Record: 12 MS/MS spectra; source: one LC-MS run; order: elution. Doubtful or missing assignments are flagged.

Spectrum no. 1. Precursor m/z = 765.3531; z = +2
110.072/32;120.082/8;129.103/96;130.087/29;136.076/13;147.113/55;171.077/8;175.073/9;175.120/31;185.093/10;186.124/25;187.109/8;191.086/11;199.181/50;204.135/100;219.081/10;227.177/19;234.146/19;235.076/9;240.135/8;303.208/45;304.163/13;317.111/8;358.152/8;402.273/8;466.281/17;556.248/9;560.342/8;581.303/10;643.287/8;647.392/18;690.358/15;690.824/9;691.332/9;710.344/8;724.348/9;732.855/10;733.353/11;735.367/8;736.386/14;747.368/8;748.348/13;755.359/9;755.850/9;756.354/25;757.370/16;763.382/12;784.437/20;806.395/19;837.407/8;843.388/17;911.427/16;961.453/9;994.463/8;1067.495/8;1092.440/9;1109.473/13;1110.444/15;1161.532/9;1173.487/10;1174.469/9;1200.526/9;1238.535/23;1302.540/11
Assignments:
y1 +K: 147.113
y2 +R: 303.208
y3 +Y: 466.281
y4 +D: 581.303
y5 +E: 710.344
y7 +SN: 911.427
y9 +DM[Oxidation]: 1173.487
y10 +E: 1302.540
b2 +LL: 227.177
y1-H2O: 129.103
y1-NH3: 130.087
y6-H2O: 806.395
y8-CH4SO: 994.463
y10-CH4SO: 1238.535
b7-CH4SO: 755.359
a2: 199.181
p-CH4SO^2: 732.855
p-H2O^2: 755.850
immonium Y: 136.076
p-CH4SO^2 M+1: 733.353
p-H2O^2 M+1: 756.354
Candidates, best first:
#1 LLEDM[Oxidation]SNEDYRK as its M+1 isotope (confidence 0.99)
Backbone bonds with an ion: 8 of 11

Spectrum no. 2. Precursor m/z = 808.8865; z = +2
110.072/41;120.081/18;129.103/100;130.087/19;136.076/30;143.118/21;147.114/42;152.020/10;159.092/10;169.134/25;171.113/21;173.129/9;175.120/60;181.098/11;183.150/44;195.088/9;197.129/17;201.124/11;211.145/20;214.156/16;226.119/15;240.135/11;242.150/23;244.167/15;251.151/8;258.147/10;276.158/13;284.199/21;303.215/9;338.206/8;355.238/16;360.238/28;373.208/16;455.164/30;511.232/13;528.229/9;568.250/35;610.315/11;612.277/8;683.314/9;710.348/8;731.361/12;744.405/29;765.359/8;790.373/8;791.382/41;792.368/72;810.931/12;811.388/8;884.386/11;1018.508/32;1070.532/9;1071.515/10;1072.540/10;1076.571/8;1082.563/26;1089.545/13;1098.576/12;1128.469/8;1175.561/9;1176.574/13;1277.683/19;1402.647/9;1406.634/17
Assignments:
y1 +K: 147.114
y9: 1018.508
y10 +A: 1089.545
y13 +SDD: 1406.634
b2 +PL: 211.145
b5 +SDD: 528.229
y1-H2O: 129.103
y1-NH3: 130.087
a2: 183.150
Candidates, best first:
#1 PLSDDAPQEDLTSTK (confidence 0.65)
#2 something else (confidence 0.35)

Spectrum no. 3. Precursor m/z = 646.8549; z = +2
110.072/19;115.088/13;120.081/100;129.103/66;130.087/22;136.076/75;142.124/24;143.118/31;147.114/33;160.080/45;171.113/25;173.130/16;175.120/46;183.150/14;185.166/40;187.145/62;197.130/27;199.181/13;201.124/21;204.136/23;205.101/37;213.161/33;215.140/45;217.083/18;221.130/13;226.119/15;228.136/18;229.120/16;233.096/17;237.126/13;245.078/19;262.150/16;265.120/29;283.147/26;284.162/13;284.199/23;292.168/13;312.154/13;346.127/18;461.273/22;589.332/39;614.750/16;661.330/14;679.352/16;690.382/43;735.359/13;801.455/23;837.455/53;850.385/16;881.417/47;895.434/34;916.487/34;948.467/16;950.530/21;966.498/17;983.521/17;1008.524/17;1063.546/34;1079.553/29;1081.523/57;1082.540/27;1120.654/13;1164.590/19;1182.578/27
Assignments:
y1 +R: 175.120
y6: 661.330
y8 +SF: 895.434
y9 +L: 1008.524
y10 +A: 1079.553
b2 +VL: 213.161
b3 +A: 284.199
a2: 185.166
immonium F: 120.081
Candidates, best first:
#1 VLALSFADDGKR as its M+1 isotope (confidence 0.55)
#2 GLLLSFEDRGGK as its M+1 isotope (confidence 0.15)
#3 something else (confidence 0.30)
The evidence is split between these peptides.

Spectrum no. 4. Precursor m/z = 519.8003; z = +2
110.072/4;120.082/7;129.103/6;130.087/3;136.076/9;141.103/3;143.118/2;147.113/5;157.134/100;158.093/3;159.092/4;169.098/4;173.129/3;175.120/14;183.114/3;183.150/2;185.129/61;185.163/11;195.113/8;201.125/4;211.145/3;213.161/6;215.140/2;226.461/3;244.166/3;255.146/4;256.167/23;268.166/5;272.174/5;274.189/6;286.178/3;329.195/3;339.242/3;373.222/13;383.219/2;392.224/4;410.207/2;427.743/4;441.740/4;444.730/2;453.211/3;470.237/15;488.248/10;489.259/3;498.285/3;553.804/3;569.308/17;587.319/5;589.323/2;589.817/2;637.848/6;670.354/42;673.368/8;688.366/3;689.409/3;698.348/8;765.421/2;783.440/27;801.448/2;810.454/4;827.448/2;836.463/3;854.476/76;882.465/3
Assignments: none
Candidates, best first: not identified

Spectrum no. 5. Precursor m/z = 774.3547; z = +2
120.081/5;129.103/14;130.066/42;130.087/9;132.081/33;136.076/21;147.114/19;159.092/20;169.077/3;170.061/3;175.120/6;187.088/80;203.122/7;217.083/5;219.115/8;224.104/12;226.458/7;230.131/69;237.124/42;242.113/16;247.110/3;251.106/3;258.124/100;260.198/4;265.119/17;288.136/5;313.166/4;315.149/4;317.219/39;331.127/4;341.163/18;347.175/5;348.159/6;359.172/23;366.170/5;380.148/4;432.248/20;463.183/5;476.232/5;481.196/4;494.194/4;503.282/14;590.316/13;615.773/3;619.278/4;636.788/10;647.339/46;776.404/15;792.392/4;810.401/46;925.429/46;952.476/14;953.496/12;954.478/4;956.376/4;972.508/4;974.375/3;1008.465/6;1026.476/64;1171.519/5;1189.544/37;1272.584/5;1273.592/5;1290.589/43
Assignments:
y1 +K: 147.114
y2 +L: 260.198
y3 +G: 317.219
y4 +D: 432.248
y5 +A: 503.282
y6 +S: 590.316
y7 +G: 647.339
y8 +Y: 810.401
y9 +D: 925.429
y10 +T: 1026.476
y11 +Y: 1189.544
y12 +T: 1290.589
b2 +AW: 258.124
b3 +T: 359.172
y1-H2O: 129.103
y1-NH3: 130.087
y8-H2O: 792.392
y10-H2O: 1008.465
y11-H2O: 1171.519
y12-H2O: 1272.584
y12-H2O^2: 636.788
b3-H2O: 341.163
a2: 230.131
int. TD: 217.083
int. TY-CO: 237.124
int. TY-H2O: 247.110
int. TY: 265.119
int. WT: 288.136
int. GSAD: 331.127
int. TYT-H2O: 348.159
int. TYT: 366.170
int. YTD: 380.148
int. TYTD: 481.196
immonium Y: 136.076
immonium W: 159.092
y12-H2O M+1: 1273.592
Candidates, best first:
#1 AWTYTDYGSADGLK (confidence 0.75)
#2 something else (confidence 0.25)

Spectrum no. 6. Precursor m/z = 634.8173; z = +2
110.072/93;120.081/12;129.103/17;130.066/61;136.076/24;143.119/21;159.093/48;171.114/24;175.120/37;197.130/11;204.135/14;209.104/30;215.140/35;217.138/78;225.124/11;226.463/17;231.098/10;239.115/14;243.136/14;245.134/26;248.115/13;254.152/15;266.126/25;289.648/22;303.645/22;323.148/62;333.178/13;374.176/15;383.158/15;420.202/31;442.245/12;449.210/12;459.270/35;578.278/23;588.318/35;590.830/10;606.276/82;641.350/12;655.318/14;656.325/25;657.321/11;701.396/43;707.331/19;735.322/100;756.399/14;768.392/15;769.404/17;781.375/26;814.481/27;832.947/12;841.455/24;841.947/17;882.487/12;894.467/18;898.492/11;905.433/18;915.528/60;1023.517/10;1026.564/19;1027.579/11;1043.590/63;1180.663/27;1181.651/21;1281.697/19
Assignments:
y2 +GK: 204.135
y3 +E: 333.178
y7: 781.375
y8 +L: 894.467
y9 +E: 1023.517
b2 +ML: 245.134
b3 +E: 374.176
b6 +LGY: 707.331
y1-H2O: 129.103
a2: 217.138
immonium Y: 136.076
Candidates, best first:
#1 MLELGYDIEGK as its M+1 isotope (confidence 0.80)
#2 something else (confidence 0.20)

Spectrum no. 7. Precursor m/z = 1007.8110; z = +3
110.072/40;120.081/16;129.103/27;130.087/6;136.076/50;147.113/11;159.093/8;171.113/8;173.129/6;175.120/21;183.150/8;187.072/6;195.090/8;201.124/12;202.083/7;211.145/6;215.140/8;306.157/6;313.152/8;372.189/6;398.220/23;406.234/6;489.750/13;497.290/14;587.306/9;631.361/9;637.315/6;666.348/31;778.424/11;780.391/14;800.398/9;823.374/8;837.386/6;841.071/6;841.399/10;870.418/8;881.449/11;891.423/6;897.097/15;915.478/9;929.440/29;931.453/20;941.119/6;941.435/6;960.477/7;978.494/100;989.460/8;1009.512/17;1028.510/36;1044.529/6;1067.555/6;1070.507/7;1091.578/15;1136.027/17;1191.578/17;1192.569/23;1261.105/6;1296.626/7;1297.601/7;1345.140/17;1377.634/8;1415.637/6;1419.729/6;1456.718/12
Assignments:
y1 +R: 175.120
y6: 631.361
y7 +F: 778.424
y8 +H: 915.478
y9 +E: 1044.529
y10 +F: 1191.578
y16^2: 931.453
y18^2 +YD: 1070.507
y19^2 +M: 1136.027
y20^2 +L: 1192.569
y21^2 +H: 1261.105
y22^2 +A: 1296.626
y23^2 +P: 1345.140
y23^3: 897.097
b2 +IS: 201.124
b6: 637.315
b8 +LM: 881.449
y10-H2O^2: 587.306
a2: 173.129
int. PAH: 306.157
immonium H: 110.072
immonium F: 120.081
immonium Y: 136.076
Candidates, best first:
#1 ISMPAHLMYDGRDDNLFEHFSAVAQR as its M+1 isotope (confidence 0.99)
Backbone bonds with an ion: 14 of 25

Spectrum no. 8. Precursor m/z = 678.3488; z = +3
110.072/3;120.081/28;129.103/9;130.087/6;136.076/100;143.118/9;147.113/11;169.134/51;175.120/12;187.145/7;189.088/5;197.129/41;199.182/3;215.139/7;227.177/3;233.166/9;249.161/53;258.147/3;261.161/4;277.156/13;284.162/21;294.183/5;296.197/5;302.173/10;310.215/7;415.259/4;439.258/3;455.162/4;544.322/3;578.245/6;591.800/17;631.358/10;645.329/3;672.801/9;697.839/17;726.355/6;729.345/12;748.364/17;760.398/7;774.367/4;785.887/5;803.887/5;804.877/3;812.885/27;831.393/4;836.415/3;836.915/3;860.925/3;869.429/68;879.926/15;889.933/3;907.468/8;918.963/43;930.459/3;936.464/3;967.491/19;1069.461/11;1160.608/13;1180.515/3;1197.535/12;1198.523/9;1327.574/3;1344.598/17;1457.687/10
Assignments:
y1 +R: 175.120
y5: 544.322
y6 +S: 631.358
y7 +E: 760.398
y8 +F: 907.468
y11 +GPV: 1160.608
y13^2 +PD[Cation:Na]: 697.839
y14^2 +T: 748.364
y15^2 +E: 812.885
y16^2 +L: 869.429
y17^2 +V: 918.963
y18^2 +P: 967.491
y18^3: 645.329
b2 +VP: 197.129
b3 +V: 296.197
b9: 930.459
y15-H2O^2: 803.887
a2: 169.134
int. PVL: 310.215
int. PVLE: 439.258
immonium F: 120.081
Candidates, best first:
#1 VPVLETPDGPVFESNAIAR, carrying a sodium ion in place of a proton (+21.982 Da) at an undetermined site (confidence 0.90)

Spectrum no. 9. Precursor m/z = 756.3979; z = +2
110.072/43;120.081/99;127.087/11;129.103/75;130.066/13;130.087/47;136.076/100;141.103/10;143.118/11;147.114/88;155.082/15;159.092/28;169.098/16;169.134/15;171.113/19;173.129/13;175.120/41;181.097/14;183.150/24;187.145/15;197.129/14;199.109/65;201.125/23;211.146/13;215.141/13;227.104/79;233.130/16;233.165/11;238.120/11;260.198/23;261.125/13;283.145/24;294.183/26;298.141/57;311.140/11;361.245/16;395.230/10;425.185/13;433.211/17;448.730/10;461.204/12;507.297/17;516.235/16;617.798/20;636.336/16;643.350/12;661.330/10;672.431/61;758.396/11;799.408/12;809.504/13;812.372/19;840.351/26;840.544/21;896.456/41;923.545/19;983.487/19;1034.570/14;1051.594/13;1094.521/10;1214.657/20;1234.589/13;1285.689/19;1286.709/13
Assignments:
y1 +K: 147.114
y2 +I: 260.198
y3 +T: 361.245
y6 +PTL: 672.431
y8 +NH: 923.545
y9 +Q: 1051.594
y10 +Y: 1214.657
y11 +A: 1285.689
y11^2: 643.350
b2 +PE: 227.104
b3 +A: 298.141
b4 +Y: 461.204
y1-H2O: 129.103
y1-NH3: 130.087
y9-NH3: 1034.570
b11-H2O: 1234.589
b11-H2O^2: 617.798
a2: 199.109
a4: 433.211
int. TL-CO: 187.145
int. TL-H2O: 197.129
int. TL: 215.141
immonium H: 110.072
immonium Y: 136.076
Candidates, best first:
#1 PEAYQNHPTLTIK (confidence 0.99)
Precursor mass error: +2.2 ppm
Backbone bonds with an ion: 8 of 12
Cleavage: one end was not made by the enzyme

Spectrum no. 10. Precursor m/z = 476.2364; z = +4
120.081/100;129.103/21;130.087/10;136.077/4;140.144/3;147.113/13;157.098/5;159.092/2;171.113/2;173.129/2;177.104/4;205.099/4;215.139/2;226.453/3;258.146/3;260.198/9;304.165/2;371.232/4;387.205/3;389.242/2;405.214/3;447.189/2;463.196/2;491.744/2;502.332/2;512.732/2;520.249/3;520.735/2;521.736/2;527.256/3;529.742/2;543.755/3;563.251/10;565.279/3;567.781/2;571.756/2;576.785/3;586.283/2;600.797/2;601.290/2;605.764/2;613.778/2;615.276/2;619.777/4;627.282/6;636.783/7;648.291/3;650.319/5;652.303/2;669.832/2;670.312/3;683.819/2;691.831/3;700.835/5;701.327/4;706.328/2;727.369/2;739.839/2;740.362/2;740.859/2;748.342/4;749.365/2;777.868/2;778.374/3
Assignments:
y1 +K: 147.113
y2 +I: 260.198
y3 +E: 389.242
y4 +L: 502.332
y9^2: 520.249
y10^2 +L: 576.785
y11^2 +F: 650.319
y12^2 +T: 700.835
y13^2 +P: 749.365
b2 +FG: 205.099
b3 +V: 304.165
b4 +T: 405.214
y1-H2O: 129.103
y1-NH3: 130.087
y3-H2O: 371.232
y10-H2O^2: 567.781
y12-H2O^2: 691.831
y13-H2O^2: 740.362
y13-NH3^2: 740.859
b4-H2O: 387.205
a2: 177.104
int. GV: 157.098
int. GVT: 258.146
immonium F: 120.081
Candidates, best first:
#1 FGVTPTFLANADQLEIK with a calcium ion in place of two protons (+37.947 Da) (unlocalised) (confidence 0.90)

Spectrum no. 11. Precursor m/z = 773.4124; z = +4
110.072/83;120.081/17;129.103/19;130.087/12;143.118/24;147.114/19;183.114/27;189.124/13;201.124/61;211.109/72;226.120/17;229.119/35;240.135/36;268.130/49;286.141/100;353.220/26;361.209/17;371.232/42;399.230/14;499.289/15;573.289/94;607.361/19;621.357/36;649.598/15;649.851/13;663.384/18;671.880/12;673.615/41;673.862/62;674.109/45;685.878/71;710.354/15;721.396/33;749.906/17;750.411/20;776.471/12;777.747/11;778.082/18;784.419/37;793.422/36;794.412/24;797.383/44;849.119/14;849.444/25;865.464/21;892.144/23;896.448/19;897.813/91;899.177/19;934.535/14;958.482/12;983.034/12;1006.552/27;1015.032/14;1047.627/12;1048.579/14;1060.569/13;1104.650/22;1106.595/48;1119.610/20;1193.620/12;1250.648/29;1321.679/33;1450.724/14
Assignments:
y1 +K: 147.114
y3 +VD: 361.209
y5 +PD: 573.289
y6 +H: 710.354
y7 +S: 797.383
y8 +V: 896.448
y10 +PL: 1106.595
y11 +S: 1193.620
y12 +G: 1250.648
y13 +A: 1321.679
y14 +E: 1450.724
y19^2: 958.482
y20^2 +L: 1015.032
y26^3: 865.464
y27^3 +P: 897.813
b2 +EV: 229.119
b3 +G: 286.141
b4 +L: 399.230
b8: 721.396
y1-H2O: 129.103
y1-NH3: 130.087
b2-H2O: 211.109
b3-H2O: 268.130
a2: 201.124
a4: 371.232
int. PGA: 226.120
immonium H: 110.072
Candidates, best first:
#1 EVGLPPGALNILTGLGHEAGSPLVSHPDVDK as its M+1 isotope (confidence 0.95)
Backbone bonds with an ion: 18 of 30

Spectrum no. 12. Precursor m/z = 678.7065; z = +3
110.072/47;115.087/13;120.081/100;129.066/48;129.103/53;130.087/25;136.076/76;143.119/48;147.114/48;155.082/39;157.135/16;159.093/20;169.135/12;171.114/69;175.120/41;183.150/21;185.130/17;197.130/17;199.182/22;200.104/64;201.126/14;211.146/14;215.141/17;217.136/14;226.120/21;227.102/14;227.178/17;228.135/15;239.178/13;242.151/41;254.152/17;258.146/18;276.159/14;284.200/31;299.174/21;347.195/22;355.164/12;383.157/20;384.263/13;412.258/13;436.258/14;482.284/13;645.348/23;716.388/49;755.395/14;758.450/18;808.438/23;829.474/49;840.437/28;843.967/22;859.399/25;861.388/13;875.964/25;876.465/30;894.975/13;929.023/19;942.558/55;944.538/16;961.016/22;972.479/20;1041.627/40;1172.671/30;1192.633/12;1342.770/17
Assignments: none
Candidates, best first: not identified

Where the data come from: The enzyme used for digestion was trypsin. Method used for fragmentation: HCD.